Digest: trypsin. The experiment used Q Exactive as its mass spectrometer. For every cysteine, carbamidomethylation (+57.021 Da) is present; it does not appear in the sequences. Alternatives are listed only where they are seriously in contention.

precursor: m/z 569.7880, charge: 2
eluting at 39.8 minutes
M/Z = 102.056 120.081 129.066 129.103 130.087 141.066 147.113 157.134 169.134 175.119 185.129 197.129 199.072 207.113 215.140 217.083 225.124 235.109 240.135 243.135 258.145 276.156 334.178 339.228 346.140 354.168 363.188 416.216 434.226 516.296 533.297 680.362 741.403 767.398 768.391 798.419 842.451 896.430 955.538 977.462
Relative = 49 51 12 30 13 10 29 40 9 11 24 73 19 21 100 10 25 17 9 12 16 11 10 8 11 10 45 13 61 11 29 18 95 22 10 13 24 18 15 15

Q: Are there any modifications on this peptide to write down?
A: No, there is none to report.

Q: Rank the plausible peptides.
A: ELESFVASEK [0.99]

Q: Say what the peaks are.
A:
215.140	a2+
434.226	y4+
120.081	imm F
102.056	a1+
363.188	y3+
129.103	y1-H2O+
533.297	y5+
147.113	y1+
225.124	b2-H2O+
767.398	y7+
207.113	internal SF-CO
199.072	internal ES-H2O
680.362	y6+
235.109	internal SF
258.145	y2-H2O+
416.216	y4-H2O+
130.087	y1-NH3+
243.135	b2+
276.156	y2+
354.168	b3-H2O+
217.083	internal ES
334.178	internal SFV

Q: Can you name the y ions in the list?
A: y1, y2, y3, y4, y5, y6 and y7.

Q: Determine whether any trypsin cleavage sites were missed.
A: Missed cleavages: none.

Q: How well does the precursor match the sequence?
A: Taking 569.7850 as the calculated m/z, the error equals +5.3 ppm.